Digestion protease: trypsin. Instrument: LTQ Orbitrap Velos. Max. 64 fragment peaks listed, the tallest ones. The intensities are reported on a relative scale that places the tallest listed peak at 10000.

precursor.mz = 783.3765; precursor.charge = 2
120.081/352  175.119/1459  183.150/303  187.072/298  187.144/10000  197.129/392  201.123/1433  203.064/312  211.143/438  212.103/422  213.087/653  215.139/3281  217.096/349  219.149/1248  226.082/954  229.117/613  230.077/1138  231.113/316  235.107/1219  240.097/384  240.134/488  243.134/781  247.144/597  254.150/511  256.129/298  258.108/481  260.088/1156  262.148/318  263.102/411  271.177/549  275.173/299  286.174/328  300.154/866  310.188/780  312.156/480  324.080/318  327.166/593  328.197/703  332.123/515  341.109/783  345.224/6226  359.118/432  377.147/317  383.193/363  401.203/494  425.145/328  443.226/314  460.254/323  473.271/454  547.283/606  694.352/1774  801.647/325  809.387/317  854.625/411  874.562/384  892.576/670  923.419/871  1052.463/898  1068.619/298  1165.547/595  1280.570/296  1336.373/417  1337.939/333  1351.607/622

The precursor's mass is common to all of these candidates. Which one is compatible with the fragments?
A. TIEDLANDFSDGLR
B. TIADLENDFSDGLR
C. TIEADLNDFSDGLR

B, sequence TIADLENDFSDGLR.

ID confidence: almost certain, 99%
Ion assignments: {"a2": 187.144, "y3": 345.224, "b2": 215.139, "y6": 694.352, "y1": 175.119, "internal DL-CO": 201.123, "internal FS": 235.107, "internal SDG": 260.088, "internal ND": 230.077, "y9": 1052.463, "y8": 923.419, "internal IAD": 300.154, "internal END-H2O": 341.109, "internal LE": 243.134, "y3-NH3": 328.197, "y12": 1351.607, "internal DL": 229.117, "y5": 547.283, "y10": 1165.547, "y2-NH3": 271.177, "b4": 401.203, "internal END": 359.118, "internal DF": 263.102, "b2-H2O": 197.129, "b4-H2O": 383.193, "immonium F": 120.081, "internal FS-H2O": 217.096, "b3": 286.174, "y4": 460.254, "internal NDF": 377.147, "y4-NH3": 443.226, "internal SD": 203.064, "internal AD": 187.072, "y11": 1280.570}